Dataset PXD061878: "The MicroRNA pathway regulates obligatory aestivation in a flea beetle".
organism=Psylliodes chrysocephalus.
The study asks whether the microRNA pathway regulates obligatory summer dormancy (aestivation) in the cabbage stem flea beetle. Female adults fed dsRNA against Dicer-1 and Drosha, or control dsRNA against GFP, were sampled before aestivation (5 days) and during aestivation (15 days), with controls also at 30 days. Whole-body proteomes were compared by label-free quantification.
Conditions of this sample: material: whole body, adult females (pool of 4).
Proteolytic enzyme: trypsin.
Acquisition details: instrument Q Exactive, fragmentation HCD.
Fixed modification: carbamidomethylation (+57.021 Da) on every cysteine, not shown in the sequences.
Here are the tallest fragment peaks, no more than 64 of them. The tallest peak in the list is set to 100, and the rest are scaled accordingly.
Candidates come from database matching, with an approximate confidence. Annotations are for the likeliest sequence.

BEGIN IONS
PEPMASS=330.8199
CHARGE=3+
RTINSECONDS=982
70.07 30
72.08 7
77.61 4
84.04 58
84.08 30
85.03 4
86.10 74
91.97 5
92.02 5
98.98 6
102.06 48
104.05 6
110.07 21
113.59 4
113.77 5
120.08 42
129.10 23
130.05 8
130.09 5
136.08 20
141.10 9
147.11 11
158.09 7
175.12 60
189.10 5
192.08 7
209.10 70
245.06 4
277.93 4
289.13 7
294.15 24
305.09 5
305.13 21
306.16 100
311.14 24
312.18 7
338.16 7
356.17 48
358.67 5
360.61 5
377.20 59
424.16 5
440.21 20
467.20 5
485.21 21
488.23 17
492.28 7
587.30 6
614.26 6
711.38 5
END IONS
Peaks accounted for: y1 at 175.12; y2 at 306.16; y3 at 377.20; y3^2 at 189.10; b2 at 209.10; b3 at 356.17; b4 at 485.21; b5 at 614.26; y1-NH3 at 158.09; y2-NH3 at 289.13; y4-H2O at 488.23; b3-H2O at 338.16; Imm-E-H2O at 84.04; Imm-E at 102.06; Imm-M at 104.05; Imm-H at 110.07; Imm-F at 120.08
Proposed sequence: AHFEEAMR [0.99]
Intensity explained: 59%; Bond coverage: 6 of 7; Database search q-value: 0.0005; Source protein: vesicle-fusing ATPase (PSYICH_LOCUS3074, A0A9P0G9Y4); Neutral mass: 989.438 Da